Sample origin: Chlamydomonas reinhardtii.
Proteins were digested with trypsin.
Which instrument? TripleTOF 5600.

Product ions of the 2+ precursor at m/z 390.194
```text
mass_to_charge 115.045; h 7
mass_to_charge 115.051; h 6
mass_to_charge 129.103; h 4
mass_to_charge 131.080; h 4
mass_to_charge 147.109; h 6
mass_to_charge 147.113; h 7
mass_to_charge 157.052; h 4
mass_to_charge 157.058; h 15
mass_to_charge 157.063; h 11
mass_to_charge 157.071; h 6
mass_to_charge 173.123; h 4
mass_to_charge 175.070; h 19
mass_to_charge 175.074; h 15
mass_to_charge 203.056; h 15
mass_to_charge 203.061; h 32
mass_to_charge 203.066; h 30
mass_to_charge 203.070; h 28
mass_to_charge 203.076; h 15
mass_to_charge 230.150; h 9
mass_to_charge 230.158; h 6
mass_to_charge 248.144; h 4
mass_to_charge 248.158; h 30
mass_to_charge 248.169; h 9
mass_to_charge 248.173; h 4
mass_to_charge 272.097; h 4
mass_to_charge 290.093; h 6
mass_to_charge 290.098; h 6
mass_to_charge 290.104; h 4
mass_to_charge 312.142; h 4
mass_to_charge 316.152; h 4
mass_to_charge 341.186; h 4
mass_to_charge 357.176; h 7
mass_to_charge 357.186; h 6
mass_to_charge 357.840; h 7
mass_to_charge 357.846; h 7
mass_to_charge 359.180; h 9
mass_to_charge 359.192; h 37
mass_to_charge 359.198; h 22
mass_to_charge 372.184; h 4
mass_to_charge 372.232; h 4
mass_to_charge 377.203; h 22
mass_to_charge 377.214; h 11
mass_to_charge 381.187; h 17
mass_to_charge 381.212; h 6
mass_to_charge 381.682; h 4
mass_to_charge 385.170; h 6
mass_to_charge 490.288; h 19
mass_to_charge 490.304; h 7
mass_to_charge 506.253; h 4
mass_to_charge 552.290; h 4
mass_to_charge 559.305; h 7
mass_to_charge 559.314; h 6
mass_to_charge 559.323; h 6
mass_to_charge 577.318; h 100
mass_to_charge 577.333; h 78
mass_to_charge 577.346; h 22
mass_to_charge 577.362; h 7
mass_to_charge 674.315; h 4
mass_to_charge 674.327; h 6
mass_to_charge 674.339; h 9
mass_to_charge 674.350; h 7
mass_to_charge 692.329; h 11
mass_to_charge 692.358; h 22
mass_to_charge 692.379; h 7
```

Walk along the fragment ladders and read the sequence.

At charge 2+, a precursor m/z of 390.194 gives a neutral mass of 778.373 Da.

Stepping through the y ions from the C-terminus, beginning from water plus a proton (19.018):
y1 147.113: +128.095 = K
y2 248.158: +101.045 = T
y3 377.203: +129.045 = E
y4 490.288: +113.085 = L/I
y5 577.318: +87.030 = S
How far from the last y ion to MH+? 202.06 = maybe A + M, or C + V, or D + S; order not shown

b series, N-terminal residue first, counted from a proton (1.007):
b2 203.066: +202.059 = maybe A + M, or C + V, or D + S; order not shown
b3 290.098: +87.032 = S

So far the sequence reads [202.059 Da]SLETK, with masses in place of the unread parts. I and L are not distinguished.

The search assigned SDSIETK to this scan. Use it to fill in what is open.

SD weighs 202.059, for the gap of 202.059.
Peptide mass: 778.371 Da (calculated).

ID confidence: confident
Annotated peaks: 129.103 (y1-18), 147.113 (y1), 175.070 (a2), 203.066 (b2), 230.150 (y2-18), 248.158 (y2), 290.098 (b3), 316.152 (internal-DSI), 359.192 (y3-18), 377.203 (y3), 381.187 (precursor-18^2), 381.682 (precursor-17^2), 385.170 (b4-18), 490.288 (y4), 559.305 (y5-18), 577.318 (y5), 674.339 (y6-18)